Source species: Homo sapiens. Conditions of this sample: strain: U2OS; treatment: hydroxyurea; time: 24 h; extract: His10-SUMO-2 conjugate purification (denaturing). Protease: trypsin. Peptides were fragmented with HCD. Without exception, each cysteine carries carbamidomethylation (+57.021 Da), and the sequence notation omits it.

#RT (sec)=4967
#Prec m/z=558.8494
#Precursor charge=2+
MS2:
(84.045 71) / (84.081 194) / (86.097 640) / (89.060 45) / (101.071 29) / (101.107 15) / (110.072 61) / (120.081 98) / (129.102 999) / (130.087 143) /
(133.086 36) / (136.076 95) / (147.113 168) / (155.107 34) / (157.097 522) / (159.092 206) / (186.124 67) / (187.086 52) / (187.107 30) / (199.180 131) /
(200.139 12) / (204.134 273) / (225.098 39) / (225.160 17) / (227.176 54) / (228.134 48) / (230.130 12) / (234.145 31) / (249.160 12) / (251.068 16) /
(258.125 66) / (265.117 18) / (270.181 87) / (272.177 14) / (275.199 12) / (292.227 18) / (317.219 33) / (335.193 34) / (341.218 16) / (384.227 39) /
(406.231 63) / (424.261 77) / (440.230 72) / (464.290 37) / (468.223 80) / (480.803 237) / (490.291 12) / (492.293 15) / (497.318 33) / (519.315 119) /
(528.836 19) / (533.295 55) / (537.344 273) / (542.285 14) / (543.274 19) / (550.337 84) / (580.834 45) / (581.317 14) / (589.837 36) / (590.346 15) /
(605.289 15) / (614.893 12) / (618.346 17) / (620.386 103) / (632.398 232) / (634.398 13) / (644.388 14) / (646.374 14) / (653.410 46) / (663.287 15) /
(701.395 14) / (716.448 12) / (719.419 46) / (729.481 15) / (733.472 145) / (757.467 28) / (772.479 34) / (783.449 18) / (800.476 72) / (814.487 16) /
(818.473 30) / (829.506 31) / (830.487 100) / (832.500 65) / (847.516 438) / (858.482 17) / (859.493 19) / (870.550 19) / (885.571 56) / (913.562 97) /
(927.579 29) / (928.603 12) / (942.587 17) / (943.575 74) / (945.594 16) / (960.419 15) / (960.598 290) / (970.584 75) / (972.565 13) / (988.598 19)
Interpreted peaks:
147.113  y(1)
204.134  y(2)
317.219  y(3)
464.290  y(4)
620.386  y(5)
733.472  y(6)
847.516  y(7)
424.261  y(7) 2+
960.598  y(8)
480.803  y(8) 2+
157.097  b(1)
270.181  b(2)
384.227  b(3)
653.410  b(5)
800.476  b(6)
913.562  b(7)
970.584  b(8)
130.087  y(1)-NH3
186.124  y(2)-H2O
187.107  y(2)-NH3
716.448  y(6)-NH3
830.487  y(7)-NH3
943.575  y(8)-NH3
783.449  b(6)-NH3
129.102  a(1)
772.479  a(6)
885.571  a(7)
942.587  a(8)
550.337  precursor-NH3 2+
200.139  int(LN-CO)
228.134  int(LN)
341.218  int(LNL)
497.318  int(LNLR)
84.081  imm K-NH3
86.097  imm L/I
101.107  imm K
120.081  imm F
Best candidate: (carb)-ILNLRFLGK
Match confidence: 99%
PTMs: carbamylation on the N-terminus; Error: +2.4 ppm; Explained intensity: 67%; Protein: Transcription elongation factor SPT5 (SUPT5H, O00267); Measured neutral mass: 1115.684 Da; Stretches of unproven order: none